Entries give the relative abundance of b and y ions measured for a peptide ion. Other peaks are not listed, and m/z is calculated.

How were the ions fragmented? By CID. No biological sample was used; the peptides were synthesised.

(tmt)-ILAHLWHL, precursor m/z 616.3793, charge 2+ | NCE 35
963.598(49) = b6
889.504(3) = y7
777.518(39) = b5
776.420(3) = y6
705.383(2) = y5
664.434(21) = b4
568.324(5) = y4
550.832(100) = b7²⁺
527.375(10) = b3
482.303(20) = b6²⁺
456.338(8) = b2
455.240(13) = y3
389.263(14) = b5²⁺
343.254(4) = b1
332.721(9) = b4²⁺
269.161(25) = y2

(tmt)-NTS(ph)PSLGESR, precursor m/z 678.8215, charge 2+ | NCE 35
1182.524(1) = b9
1095.492(10) = b8
1013.430(1) = y9
966.450(1) = b7
912.382(1) = y8
909.428(3) = b6
796.344(3) = b5
745.384(100) = y7
648.331(8) = y6
612.259(10) = b3
561.299(6) = y5
448.215(10) = y4
445.261(3) = b2
391.194(1) = y3
344.213(5) = b1
262.151(13) = y2

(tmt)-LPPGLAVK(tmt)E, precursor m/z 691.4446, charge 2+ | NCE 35
1039.635(100) = y8
942.582(9) = y7
877.571(2) = b7
845.529(9) = y6
788.508(1) = y5
778.502(2) = b6
707.465(1) = b5
675.424(8) = y4
617.918(13) = b8²⁺
604.387(7) = y3
594.381(2) = b4
520.321(90) = y8²⁺
505.318(8) = y2
471.795(7) = y7²⁺
440.307(3) = b2
343.254(52) = b1

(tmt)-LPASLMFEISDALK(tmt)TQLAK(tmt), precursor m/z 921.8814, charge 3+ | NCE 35
1646.025(1) = y11
1617.876(2) = b13
1532.941(3) = y10
1504.792(1) = b12
1445.909(2) = y9
1433.755(10) = b11
1330.882(4) = y8
1318.728(1) = b10
1259.845(3) = y7
1231.696(2) = b9
1211.195(100) = y18²⁺
1194.684(8) = b18²⁺
1162.669(13) = y17²⁺
1159.166(4) = b17²⁺
1146.761(7) = y6
1127.150(6) = y16²⁺
1118.612(8) = b8
1102.624(6) = b16²⁺
1083.634(5) = y15²⁺
1038.594(8) = b15²⁺
1027.092(8) = y14²⁺
989.569(3) = b7
988.071(6) = b14²⁺
961.572(11) = y13²⁺
888.038(8) = y12²⁺
842.501(7) = b6
823.516(11) = y11²⁺
789.503(37) = y5
766.974(8) = y10²⁺
723.458(5) = y9²⁺
711.460(5) = b5
688.456(5) = y4
665.945(42) = y8²⁺
630.426(4) = y7²⁺
598.376(3) = b4
573.884(6) = y6²⁺
560.397(6) = y3
511.344(2) = b3
447.313(5) = y2
376.276(10) = y1
343.254(13) = b1

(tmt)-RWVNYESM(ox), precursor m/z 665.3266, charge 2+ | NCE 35
1164.600(9) = b7
1077.568(21) = b6
948.525(8) = b5
944.382(4) = y7
785.462(11) = b4
758.303(2) = y6
671.419(6) = b3
582.804(95) = b7²⁺
572.351(4) = b2
545.191(4) = y4
539.288(100) = b6²⁺
474.766(11) = b5²⁺
393.235(5) = b4²⁺
386.271(8) = b1
382.128(1) = y3
253.085(8) = y2

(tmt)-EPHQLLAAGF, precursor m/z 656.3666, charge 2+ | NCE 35
1018.588(2) = b7
953.520(3) = y9
947.551(9) = b6
834.467(8) = b5
721.383(5) = b4
719.409(1) = y7
593.324(8) = b3
591.350(2) = y6
573.827(52) = b9²⁺
545.316(64) = b8²⁺
509.798(100) = b7²⁺
478.266(3) = y5
474.279(64) = b6²⁺
417.737(45) = b5²⁺
365.182(2) = y4
359.213(6) = b1
294.145(1) = y3
223.108(1) = y2

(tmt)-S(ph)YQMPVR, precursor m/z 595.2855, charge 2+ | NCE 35
1015.452(4) = b6
916.384(4) = b5
819.331(12) = b4
793.403(11) = y6
688.290(8) = b3
630.339(3) = y5
560.232(1) = b2
502.281(100) = y4
397.169(5) = b1
371.240(12) = y3
175.119(4) = y1

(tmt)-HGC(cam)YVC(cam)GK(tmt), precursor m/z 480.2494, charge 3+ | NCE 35
846.413(19) = b5
747.345(20) = b4
692.396(8) = y4
593.328(100) = y3
584.281(9) = b3
536.759(1) = y7²⁺
532.236(6) = b7²⁺
503.725(32) = b6²⁺
433.297(53) = y2
428.233(7) = y5²⁺
424.251(28) = b2
423.710(46) = b5²⁺
376.276(11) = y1
374.176(56) = b4²⁺
367.229(2) = b1
346.702(11) = y4²⁺
297.168(32) = y3²⁺
292.644(5) = b3²⁺
188.642(4) = y1²⁺

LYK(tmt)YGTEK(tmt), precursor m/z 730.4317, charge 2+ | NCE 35
1183.709(7) = y6
1084.588(48) = b7
955.545(11) = b6
854.497(10) = b5
826.451(88) = y5
797.476(25) = b4
673.890(61) = y7²⁺
663.387(59) = y4
634.413(59) = b3
606.366(23) = y3
592.358(100) = y6²⁺
542.797(10) = b7²⁺
505.318(21) = y2
478.276(3) = b6²⁺
427.752(2) = b5²⁺
413.729(1) = y5²⁺
399.242(1) = b4²⁺
376.276(48) = y1

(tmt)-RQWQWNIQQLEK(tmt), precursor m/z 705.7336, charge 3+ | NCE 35
1369.733(5) = b8
1287.726(2) = y8
1241.674(9) = b7
1128.590(9) = b6
1101.646(6) = y7
1014.547(5) = b5
987.604(8) = y6
874.520(30) = y5
870.463(18) = b11²⁺
828.468(10) = b4
805.941(27) = b10²⁺
749.399(83) = b9²⁺
746.461(40) = y4
685.370(100) = b8²⁺
644.367(2) = y8²⁺
621.341(30) = b7²⁺
618.402(59) = y3
564.799(70) = b6²⁺
551.327(2) = y7²⁺
514.330(1) = b2
507.777(9) = b5²⁺
505.318(59) = y2
494.305(6) = y6²⁺
414.738(10) = b4²⁺
386.271(4) = b1
376.276(30) = y1
350.708(2) = b3²⁺
257.669(1) = b2²⁺

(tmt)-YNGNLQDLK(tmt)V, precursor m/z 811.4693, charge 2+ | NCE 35
1229.705(15) = y9
1147.594(11) = b8
1115.662(12) = y8
1058.641(3) = y7
1034.510(98) = b7
944.598(6) = y6
919.484(12) = b6
831.514(8) = y5
791.425(11) = b5
752.930(79) = b9²⁺
703.455(21) = y4
678.341(13) = b4
588.428(100) = y3
564.298(5) = b3
507.276(8) = b2
475.344(12) = y2
472.803(2) = y6²⁺
393.234(10) = b1

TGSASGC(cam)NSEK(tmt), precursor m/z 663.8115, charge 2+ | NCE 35
1081.515(3) = y8
1010.477(62) = y7
951.347(5) = b10
923.445(95) = y6
866.424(30) = y5
822.305(8) = b9
735.273(8) = b8
706.393(70) = y4
621.230(19) = b7
613.288(30) = y10²⁺
592.350(70) = y3
584.777(95) = y9²⁺
541.261(73) = y8²⁺
505.318(92) = y2
433.716(8) = y5²⁺
404.178(14) = b5
376.276(100) = y1
317.146(8) = b4
246.108(8) = b3

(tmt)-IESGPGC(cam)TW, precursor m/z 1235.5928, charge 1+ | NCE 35
1031.503(100) = b8
930.455(90) = b7
893.346(12) = y8
770.425(27) = b6
764.303(11) = y7
713.403(6) = b5
677.271(18) = y6
620.250(27) = y5
616.350(55) = b4
559.329(51) = b3
472.297(59) = b2
343.254(2) = b1

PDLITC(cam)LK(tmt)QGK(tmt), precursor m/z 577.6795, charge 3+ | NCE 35
817.489(14) = y10²⁺
813.417(5) = b7
759.976(14) = y9²⁺
703.434(26) = y8²⁺
700.333(5) = b6
678.381(6) = b10²⁺
649.871(26) = b9²⁺
646.892(100) = y7²⁺
596.368(31) = y6²⁺
585.841(19) = b8²⁺
561.356(43) = y3
540.303(10) = b5
516.352(23) = y5²⁺
459.810(48) = y4²⁺
439.255(16) = b4
433.297(28) = y2
376.276(11) = y1
326.171(28) = b3
213.087(11) = b2